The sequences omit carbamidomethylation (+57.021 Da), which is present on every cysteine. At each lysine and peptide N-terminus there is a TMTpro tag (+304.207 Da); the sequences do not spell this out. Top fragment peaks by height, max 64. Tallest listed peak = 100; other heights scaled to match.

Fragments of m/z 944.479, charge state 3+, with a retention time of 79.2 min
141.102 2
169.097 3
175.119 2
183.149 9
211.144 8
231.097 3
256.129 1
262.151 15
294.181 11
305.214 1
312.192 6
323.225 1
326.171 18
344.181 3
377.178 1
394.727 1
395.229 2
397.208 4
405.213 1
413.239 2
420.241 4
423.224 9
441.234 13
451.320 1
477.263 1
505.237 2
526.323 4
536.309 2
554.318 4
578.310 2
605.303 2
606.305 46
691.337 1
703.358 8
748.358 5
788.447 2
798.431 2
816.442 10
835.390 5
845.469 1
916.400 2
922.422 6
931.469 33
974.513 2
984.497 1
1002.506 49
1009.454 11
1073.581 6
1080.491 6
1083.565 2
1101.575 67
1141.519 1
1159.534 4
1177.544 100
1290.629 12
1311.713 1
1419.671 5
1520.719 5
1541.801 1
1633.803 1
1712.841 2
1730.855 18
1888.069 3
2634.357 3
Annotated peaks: 175.119: y1 +R; 262.151: y2 +S; 377.178: y3 +D; 505.237: y4 +Q; 691.337: y6 +SV; 748.358: y7 +G; 835.390: y8 +S; 922.422: y9 +S; 1009.454: y10 +S; 1080.491: y11 +A; 1177.544: y12 +P; 1290.629: y13 +L; 1419.671: y14 +E; 1520.719: y15 +T; 1633.803: y16 +L; 1730.855: y17 +P; 420.241: b1 +D; 477.263: b2 +G; 606.305: b3 +E; 703.358: b4 +P; 816.442: b5 +I; 931.469: b6 +D; 1002.506: b7 +A; 1101.575: b8 +V; 1311.713: b10 +PL; 1541.801: b12 +TE; 1159.534: y12-H2O; 1712.841: y17-H2O; 798.431: b5-H2O; 984.497: b7-H2O; 1083.565: b8-H2O; 578.310: a3; 788.447: a5; 974.513: a7; 1073.581: a8; 141.102: internal-PA-CO; 169.097: internal-PA; 183.149: internal-PI-CO; 211.144: internal-PI; 231.097: internal-TE; 256.129: internal-PAS; 294.181: internal-PLT-H2O; 312.192: internal-PLT; 326.171: internal-PID; 344.181: internal-LTE; 397.208: internal-GEPI; 441.234: internal-PLTE; 554.318: internal-PLTEL; 305.214: intact tag
Suggested sequence: DGEPIDAVPLTELPASSSGSVQDSR (confidence 99%)
Modified residues: only the fixed ones; Theoretical neutral mass: 2830.4157 Da; Bonds covered: 23 of 24; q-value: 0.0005; Source protein: Immunoglobulin superfamily member 21 (Igsf21, M0RAS4); Location: 186-210; Measured neutral mass: 2830.415 Da; Residues whose order the peaks leave open: S20-V21

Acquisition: Biological source: Rattus norvegicus. Sample conditions: material: hippocampus; time: aged (70 weeks old at start); tmt mix: ethanol gavage and water gavage rats; fraction: 10. Proteins were cut into peptides with trypsin. These spectra were measured on Q Exactive HF.